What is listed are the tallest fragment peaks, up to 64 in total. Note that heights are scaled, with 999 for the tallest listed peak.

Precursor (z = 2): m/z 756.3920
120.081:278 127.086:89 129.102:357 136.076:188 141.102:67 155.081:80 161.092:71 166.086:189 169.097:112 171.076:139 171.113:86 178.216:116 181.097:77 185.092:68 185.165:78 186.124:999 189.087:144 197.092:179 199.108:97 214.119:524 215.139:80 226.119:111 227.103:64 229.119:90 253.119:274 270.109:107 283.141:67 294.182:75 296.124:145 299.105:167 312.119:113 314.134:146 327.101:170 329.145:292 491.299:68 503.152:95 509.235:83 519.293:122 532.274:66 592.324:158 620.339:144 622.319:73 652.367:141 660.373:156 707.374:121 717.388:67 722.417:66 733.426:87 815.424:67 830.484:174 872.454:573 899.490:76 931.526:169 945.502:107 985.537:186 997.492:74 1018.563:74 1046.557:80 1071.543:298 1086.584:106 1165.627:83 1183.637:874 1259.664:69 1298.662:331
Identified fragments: 166.086 (y1+ +F), 253.119 (y2+ +S), 652.367 (y6+), 815.424 (y7+ +Y), 872.454 (y8+ +G), 985.537 (y9+ +I), 1086.584 (y10+ +T), 1183.637 (y11+ +P), 592.324 (y11++), 1298.662 (y12+ +D), 214.119 (b2+ +NV), 329.145 (b3+ +D), 1259.664 (b12+), 1165.627 (y11-H2O+), 197.092 (b2-NH3+), 312.119 (b3-NH3+), 509.235 (b5-H2O+), 622.319 (b6-H2O+), 186.124 (a2+), 161.092 (int(TS-CO)), 171.076 (int(TS-H2O)), 171.113 (int(IG)), 181.097 (int(PT-H2O)), 189.087 (int(TS)), 199.108 (int(PT)), 215.139 (int(TI)), 296.124 (int(DPT-H2O)), 314.134 (int(DPT)), 532.274 (int(PTIGY)), 660.373 (int(PTIGYK)), 120.081 (immonium F), 136.076 (immonium Y)
Hits:
1. NVDPTIGYKGITSF (prob. 0.99)
PTMs: none
Formula: C69H106N16O22
Monoisotopic mass: 1510.7668 Da
Precursor mass error: +1.8 ppm
Share of listed intensity explained: 66%
Source protein: Short/branched chain specific acyl-CoA dehydrogenase, mitochondrial (ACADSB, P45954)
Location: 222-235
Species: Homo sapiens
Precursor neutral mass: 1510.769 Da
Residues the ladder does not order: N1-V2, K9-T12

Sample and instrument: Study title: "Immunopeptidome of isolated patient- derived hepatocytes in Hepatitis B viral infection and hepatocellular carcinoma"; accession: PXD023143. Origin (species): Homo sapiens. Recorded for this sample: extract: HLA-I bound peptides (immunoprecipitation). Digestion protocol: none (no protease). Acquisition: HCD on Orbitrap Fusion Lumos.